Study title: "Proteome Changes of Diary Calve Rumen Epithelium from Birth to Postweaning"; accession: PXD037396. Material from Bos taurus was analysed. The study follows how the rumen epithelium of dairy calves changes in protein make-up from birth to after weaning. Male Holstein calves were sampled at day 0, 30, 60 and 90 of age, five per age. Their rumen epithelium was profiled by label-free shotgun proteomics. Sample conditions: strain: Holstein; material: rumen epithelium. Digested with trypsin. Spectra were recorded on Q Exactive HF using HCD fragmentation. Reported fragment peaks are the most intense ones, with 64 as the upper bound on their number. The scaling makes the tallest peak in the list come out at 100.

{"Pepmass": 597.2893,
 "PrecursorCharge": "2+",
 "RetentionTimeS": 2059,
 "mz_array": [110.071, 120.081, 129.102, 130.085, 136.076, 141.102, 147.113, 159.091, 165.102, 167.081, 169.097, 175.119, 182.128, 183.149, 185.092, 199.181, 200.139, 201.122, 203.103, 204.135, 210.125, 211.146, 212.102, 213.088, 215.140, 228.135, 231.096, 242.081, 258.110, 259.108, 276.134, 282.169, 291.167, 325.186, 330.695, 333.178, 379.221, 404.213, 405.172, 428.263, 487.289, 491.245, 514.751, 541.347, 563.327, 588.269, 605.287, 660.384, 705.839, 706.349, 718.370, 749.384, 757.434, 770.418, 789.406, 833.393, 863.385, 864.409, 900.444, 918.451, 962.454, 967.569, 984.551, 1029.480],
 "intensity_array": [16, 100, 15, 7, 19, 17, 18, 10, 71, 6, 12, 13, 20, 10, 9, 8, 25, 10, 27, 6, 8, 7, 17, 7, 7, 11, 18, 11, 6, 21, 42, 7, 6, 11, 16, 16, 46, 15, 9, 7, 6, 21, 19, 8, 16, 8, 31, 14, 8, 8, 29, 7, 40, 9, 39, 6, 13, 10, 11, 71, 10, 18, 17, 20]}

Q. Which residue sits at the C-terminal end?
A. K = lysine.

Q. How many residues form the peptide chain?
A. Its length is 11 residues.

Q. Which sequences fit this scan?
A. FQEALNSAGEK
Confidence: secure, 99%
Other candidates: none

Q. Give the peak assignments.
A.
120.081	imm(F)
129.102	y1-H2O
130.085	y1-NH3
147.113	y1
200.139	internal-LN-CO
228.135	internal-LN
259.108	b2-NH3
276.134	b2
333.178	y3
404.213	y4
405.172	b3
491.245	y5
514.751	y10-H2O 2+
605.287	y6
718.370	y7
789.406	y8
900.444	y9-H2O
918.451	y9

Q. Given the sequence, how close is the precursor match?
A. The expected m/z is 597.2935, making the error -7.0 ppm.